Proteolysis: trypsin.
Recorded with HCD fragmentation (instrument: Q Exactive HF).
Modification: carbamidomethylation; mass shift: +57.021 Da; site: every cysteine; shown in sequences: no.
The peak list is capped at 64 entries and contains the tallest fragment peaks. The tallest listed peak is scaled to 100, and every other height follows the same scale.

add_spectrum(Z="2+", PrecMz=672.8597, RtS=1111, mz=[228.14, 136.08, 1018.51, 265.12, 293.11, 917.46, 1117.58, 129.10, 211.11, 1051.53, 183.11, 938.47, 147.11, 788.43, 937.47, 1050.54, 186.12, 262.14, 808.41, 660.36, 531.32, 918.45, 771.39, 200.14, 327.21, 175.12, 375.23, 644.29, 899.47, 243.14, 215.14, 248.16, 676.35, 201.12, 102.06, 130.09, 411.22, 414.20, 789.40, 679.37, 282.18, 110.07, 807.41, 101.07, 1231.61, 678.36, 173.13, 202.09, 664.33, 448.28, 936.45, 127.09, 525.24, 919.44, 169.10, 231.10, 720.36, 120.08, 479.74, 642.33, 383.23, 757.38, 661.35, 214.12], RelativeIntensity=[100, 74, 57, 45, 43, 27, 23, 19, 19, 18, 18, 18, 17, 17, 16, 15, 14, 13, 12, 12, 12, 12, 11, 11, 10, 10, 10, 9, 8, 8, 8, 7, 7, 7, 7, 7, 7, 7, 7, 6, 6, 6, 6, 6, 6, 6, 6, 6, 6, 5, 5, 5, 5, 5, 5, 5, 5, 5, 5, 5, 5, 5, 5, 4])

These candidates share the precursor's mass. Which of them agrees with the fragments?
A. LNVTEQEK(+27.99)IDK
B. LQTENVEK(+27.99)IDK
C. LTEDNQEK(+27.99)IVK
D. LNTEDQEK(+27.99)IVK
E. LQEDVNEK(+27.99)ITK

LNVTEQEK(+27.99)IDK, labeled A. Matches (b and y ions) = 12 for A, 6 for B, 3 for C, 4 for D and 3 for E.

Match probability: 90%
Annotation: 101.07 = Q immonium; 102.06 = E immonium; 129.10 = y1-H2O; 130.09 = y1-NH3; 147.11 = y1; 173.13 = int VT-CO; 183.11 = int VT-H2O; 186.12 = int NV-CO; 200.14 = a2; 201.12 = int VT; 211.11 = b2-NH3; 214.12 = int NV; 228.14 = b2; 231.10 = int TE; 262.14 = y2; 327.21 = b3; 375.23 = y3; 411.22 = b4-NH3; 414.20 = int QEK(+27.99); 531.32 = y4; 660.36 = y5; 664.33 = p-NH3++; 771.39 = y6-NH3; 788.43 = y6; 899.47 = y7-H2O; 917.46 = y7; 1018.51 = y8; 1117.58 = y9; 1231.61 = y10